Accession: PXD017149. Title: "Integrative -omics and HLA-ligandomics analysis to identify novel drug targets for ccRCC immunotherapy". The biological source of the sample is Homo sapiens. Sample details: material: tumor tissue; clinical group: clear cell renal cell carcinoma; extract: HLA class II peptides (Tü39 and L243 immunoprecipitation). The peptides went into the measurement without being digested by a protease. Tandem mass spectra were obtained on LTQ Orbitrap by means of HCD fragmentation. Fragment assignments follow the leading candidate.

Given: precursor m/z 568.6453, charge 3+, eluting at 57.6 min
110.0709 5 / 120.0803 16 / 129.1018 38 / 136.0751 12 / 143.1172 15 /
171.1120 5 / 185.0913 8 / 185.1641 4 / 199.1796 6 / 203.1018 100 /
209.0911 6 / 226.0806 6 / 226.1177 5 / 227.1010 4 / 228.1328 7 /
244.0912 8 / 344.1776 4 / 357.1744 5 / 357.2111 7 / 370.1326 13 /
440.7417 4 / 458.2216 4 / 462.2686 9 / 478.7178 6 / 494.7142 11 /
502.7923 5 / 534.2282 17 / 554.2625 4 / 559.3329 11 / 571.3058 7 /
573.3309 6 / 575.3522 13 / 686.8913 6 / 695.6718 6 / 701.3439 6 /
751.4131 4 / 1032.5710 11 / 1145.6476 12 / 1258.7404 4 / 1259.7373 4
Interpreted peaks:
136.0751	imm Y
143.1172	a2
171.1120	b2
185.0913	y2-H2O
203.1018	y2
209.0911	int EP-H2O
226.0806	int NE-H2O
227.1010	int EP
228.1328	int LN
244.0912	int NE
357.1744	int LNE
357.2111	int IKD
458.2216	int KDDV
462.2686	b4
573.3309	b10++
575.3522	b5
686.8913	b12++
751.4131	b13++
1032.5710	b9
1145.6476	b10
1258.7404	b11
1259.7373	b11 iso1
Peptide matches:
1. GIKYIKDDVILNEPS, 0.99
Mods: none
Theoretical neutral mass: 1702.9142 Da
Cleavages seen: 8 of 14
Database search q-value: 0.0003
From protein: Integral membrane protein 2B (ITM2B, Q9Y287)
Location: 90-104
Organism: Homo sapiens
Order taken from the database: G1-I2, K3-Y4, K6-V9, P14-S15